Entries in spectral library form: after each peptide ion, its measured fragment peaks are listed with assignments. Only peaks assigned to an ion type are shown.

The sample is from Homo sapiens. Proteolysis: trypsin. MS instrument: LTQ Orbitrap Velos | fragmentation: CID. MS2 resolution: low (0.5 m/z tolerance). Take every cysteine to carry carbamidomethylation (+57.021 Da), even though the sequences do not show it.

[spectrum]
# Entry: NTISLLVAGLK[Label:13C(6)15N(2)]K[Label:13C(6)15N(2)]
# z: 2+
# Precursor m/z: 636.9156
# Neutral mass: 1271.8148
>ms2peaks
- 216.0 : 8 (b2)
- 291.3 : 6 (y2)
- 329.4 : 11 (b3)
- 399.3 : 6 (b4-NH3)
- 416.2 : 4 (b4)
- 461.4 : 13 (y4)
- 511.2 : 6 (b5-H2O)
- 529.4 : 31 (b5)
- 532.3 : 31 (y5)
- 533.3 : 4 (y5 13C)
- 723.4 : 6 (b7-H2O)
- 724.4 : 7 (b7-NH3)
- 725.6 : 3 (b7-NH3 13C)
- 744.5 : 63 (y7)
- 745.5 : 18 (y7 13C)
- 857.6 : 33 (y8)
- 858.6 : 12 (y8 13C)
- 944.6 : 100 (y9)
- 945.6 : 33 (y9 13C)
- 1057.6 : 30 (y10)
- 1058.7 : 18 (y10 13C)
Estimated confidence: 0.99

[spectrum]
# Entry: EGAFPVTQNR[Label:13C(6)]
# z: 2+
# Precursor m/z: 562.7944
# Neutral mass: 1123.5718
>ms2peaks
- 258.1 : 4 (b3)
- 360.8 : 25 (y6^2+)
- 377.2 : 8 (a4)
- 423.1 : 6 (y3)
- 434.3 : 14 (y7^2+)
- 484.2 : 3 (b5-H2O)
- 524.2 : 26 (y4)
- 525.2 : 4 (y4 13C)
- 583.3 : 3 (b6-H2O)
- 601.3 : 2 (b6)
- 623.3 : 9 (y5)
- 624.2 : 2 (y5 13C)
- 703.4 : 4 (y6-NH3)
- 704.3 : 2 (y6-NH3 13C)
- 720.4 : 100 (y6)
- 721.4 : 23 (y6 13C)
- 867.5 : 6 (y7)
Estimated confidence: 0.99